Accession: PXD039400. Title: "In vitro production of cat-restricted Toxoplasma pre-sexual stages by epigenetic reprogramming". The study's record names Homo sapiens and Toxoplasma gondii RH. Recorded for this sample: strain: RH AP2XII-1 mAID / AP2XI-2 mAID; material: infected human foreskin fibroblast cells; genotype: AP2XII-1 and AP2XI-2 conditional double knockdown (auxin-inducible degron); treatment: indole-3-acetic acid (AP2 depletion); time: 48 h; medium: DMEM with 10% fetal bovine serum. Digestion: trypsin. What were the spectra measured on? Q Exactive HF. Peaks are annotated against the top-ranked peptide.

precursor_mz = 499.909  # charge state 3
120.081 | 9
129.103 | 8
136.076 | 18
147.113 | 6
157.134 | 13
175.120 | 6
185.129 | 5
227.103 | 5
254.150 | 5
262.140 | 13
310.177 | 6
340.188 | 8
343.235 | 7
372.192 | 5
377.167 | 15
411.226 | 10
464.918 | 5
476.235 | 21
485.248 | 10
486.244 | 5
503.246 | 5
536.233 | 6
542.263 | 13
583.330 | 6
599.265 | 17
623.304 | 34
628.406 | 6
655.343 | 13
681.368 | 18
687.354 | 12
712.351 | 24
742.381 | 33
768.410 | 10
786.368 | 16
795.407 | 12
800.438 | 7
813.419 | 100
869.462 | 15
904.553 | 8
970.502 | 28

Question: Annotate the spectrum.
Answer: 147.11 -> y1 +K, 262.14 -> y2 +D, 377.17 -> y3 +D, 476.24 -> y4 +V, 623.30 -> y5 +F, 786.37 -> y6 +Y, 599.27 -> b5, 712.35 -> b6 +L, 129.10 -> y1-H2O, 227.10 -> b4-NH3²⁺, 340.19 -> internal-PEL, 120.08 -> immonium F, 136.08 -> immonium Y

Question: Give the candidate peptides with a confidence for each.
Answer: DEKPELYFVDDK
Confidence in the match: 99%

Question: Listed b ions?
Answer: b5 and b6.